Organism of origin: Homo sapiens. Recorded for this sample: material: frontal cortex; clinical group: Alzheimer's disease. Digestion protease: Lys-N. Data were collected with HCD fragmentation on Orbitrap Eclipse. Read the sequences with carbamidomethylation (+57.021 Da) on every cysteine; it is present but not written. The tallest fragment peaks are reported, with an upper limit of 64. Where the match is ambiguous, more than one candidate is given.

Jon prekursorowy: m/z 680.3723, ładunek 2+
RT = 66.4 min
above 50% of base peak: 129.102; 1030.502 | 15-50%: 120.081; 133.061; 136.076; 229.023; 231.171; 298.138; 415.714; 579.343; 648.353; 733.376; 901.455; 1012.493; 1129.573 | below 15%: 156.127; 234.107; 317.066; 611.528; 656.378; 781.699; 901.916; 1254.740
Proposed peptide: KTISTSDPAEVLV (high, 90%)
Elemental formula: C59H102N14O22; Share of listed intensity explained: 45%; Protein: Protein LYRIC (MTDH, Q86UE4); Position in protein: 491-503; Taxon: Homo sapiens; Neutral mass: 1358.730 Da; Order not shown by the fragments: K1-D7, L12-V13
Assignments:
- b10, 1030.502
- b11, 1129.573
- b9, 901.455
- b7, 733.376
- b8++, 415.714
- y2, 231.171
- PAE internal, 298.138
- b10-H2O, 1012.493